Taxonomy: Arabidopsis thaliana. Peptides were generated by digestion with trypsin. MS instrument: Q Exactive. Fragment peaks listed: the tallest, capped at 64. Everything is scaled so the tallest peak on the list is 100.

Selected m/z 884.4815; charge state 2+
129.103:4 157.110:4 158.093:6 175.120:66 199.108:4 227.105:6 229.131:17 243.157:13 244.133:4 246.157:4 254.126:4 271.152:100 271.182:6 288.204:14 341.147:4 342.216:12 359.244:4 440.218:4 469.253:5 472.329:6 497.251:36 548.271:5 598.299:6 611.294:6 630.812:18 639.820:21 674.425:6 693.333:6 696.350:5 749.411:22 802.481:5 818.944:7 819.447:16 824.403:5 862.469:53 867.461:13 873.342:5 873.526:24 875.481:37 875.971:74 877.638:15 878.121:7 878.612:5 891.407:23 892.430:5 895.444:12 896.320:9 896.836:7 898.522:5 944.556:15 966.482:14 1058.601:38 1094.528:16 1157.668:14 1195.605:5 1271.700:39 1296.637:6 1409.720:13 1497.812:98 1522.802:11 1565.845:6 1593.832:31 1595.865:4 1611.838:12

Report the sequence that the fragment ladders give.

In neutral form, the 2+ precursor at m/z 884.4815 has a mass of 1766.948 Da.

y series from the C-terminal end, starting value H2O + H+ (19.018):
y1 175.120: +156.102 = R
y2 246.157: +71.037 = A
y3 359.244: +113.087 = L/I
y4 472.329: +113.085 = L/I
y6 674.425: +202.096 = perhaps A + M, or T + T (order unknown)
y7 802.481: +128.056 = Q
y8 873.526: +71.045 = A
y9 944.556: +71.030 = A
y10 1058.601: +114.045 = N
y11 1157.668: +99.067 = V
y12 1271.700: +114.032 = N
y14 1497.812: +226.112 = perhaps E + P (order unknown)
The last y ion falls 270.14 short of MH+, which corresponds to perhaps N + R (order unknown)

b series, read from the N-terminus, beginning at a proton (1.007):
b? 271.152: +270.145 = perhaps N + R (order unknown)
b? 497.251: +226.099 = perhaps E + P (order unknown)
b? 611.294: +114.043 = N
b? 824.403: +213.109 = perhaps G + R, or N + V (order unknown)
b? 895.444: +71.041 = A
b? 966.482: +71.038 = A
b? 1094.528: +128.046 = Q
b? 1296.637: +202.109 = possibly T + T
b? 1409.720: +113.083 = L/I
b? 1522.802: +113.082 = L/I
b? 1593.832: +71.030 = A
How far from the last b ion to MH+ minus water? 156.11 = R

So far the sequence reads (270.145 Da)(226.099 Da)NVNAAQ(202.109 Da)LLAR, with masses in place of the unread parts. L = Leu or Ile.

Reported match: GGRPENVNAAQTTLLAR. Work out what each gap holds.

The gap of 270.145 is GGR, calculated 270.144.
The gap of 226.099 is PE, calculated 226.095.
The gap of 202.109 is TT, calculated 202.095.
Total: 1766.939 Da calculated, 1766.948 Da from the precursor.

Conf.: 99%
Ions assigned:
| m/z | ion |
|---|---|
| 175.120 | y1 |
| 246.157 | y2 |
| 359.244 | y3 |
| 472.329 | y4 |
| 674.425 | y6 |
| 802.481 | y7 |
| 873.526 | y8 |
| 944.556 | y9 |
| 1058.601 | y10 |
| 1157.668 | y11 |
| 1271.700 | y12 |
| 1497.812 | y14 |
| 749.411 | y14(2+) |
| 271.152 | b3 |
| 497.251 | b5 |
| 611.294 | b6 |
| 824.403 | b8 |
| 895.444 | b9 |
| 966.482 | b10 |
| 1094.528 | b11 |
| 1195.605 | b12 |
| 598.299 | b12(2+) |
| 1296.637 | b13 |
| 1409.720 | b14 |
| 1522.802 | b15 |
| 1593.832 | b16 |
| 157.110 | y1-H2O |
| 158.093 | y1-NH3 |
| 229.131 | y2-NH3 |
| 342.216 | y3-NH3 |
| 818.944 | y15-NH3(2+) |
| 254.126 | b3-NH3 |
| 693.333 | b7-NH3 |
| 639.820 | b13-H2O(2+) |
| 696.350 | b14-H2O(2+) |
| 243.157 | a3 |
| 469.253 | a5 |
| 1565.845 | a16 |
| 875.481 | precursor-H2O(2+) |
| 875.971 | precursor-NH3(2+) |
| 199.108 | PE-CO internal |
| 227.105 | PE internal |
| 341.147 | PEN internal |
| 440.218 | PENV internal |